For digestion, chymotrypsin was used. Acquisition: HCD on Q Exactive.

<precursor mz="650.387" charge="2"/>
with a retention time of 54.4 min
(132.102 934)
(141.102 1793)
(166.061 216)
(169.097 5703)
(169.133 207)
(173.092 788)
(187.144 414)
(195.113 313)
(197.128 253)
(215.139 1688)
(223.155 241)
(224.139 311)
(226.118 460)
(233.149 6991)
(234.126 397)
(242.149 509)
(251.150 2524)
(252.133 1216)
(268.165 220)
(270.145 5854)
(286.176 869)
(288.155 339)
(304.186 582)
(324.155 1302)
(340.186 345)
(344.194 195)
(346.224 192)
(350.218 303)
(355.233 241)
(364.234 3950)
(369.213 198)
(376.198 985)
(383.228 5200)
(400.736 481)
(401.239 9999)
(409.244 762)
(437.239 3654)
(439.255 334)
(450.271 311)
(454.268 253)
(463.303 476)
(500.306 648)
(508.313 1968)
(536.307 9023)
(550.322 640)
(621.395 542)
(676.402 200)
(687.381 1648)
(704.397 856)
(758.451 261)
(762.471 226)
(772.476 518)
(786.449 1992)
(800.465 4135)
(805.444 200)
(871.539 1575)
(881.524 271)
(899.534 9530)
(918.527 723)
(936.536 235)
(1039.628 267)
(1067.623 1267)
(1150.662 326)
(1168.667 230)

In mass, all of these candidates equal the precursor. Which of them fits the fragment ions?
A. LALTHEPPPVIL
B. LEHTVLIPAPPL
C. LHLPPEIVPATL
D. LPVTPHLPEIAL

LHLPPEIVPATL, candidate C. Matching the b and y ions to the spectrum gives 2 for A, 3 for B, 16 for C and 4 for D.

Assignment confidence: confident
Peak annotations: 132.102 y1, 233.149 y2, 304.186 y3, 401.239 y4, 500.306 y5, 936.536 y9, 251.150 b2, 364.234 b3, 687.381 b6, 344.194 b6 2+, 800.465 b7, 400.736 b7 2+, 899.534 b8, 450.271 b8 2+, 1067.623 b10, 1168.667 b11, 215.139 y2-H2O, 286.176 y3-H2O, 383.228 y4-H2O, 918.527 y9-H2O, 346.224 b3-H2O, 881.524 b8-H2O, 1150.662 b11-H2O, 223.155 a2, 772.476 a7, 871.539 a8, 1039.628 a10, 141.102 internal-PA-CO, 169.097 internal-PA, 169.133 internal-VP-CO, 173.092 internal-AT, 195.113 internal-PP, 197.128 internal-VP, 252.133 internal-PAT-H2O, 268.165 internal-VPA, 270.145 internal-PAT, 324.155 internal-PPE, 340.186 internal-PEI, 369.213 internal-VPAT, 437.239 internal-LPPE, 439.255 internal-PEIV, 536.307 internal-PPEIV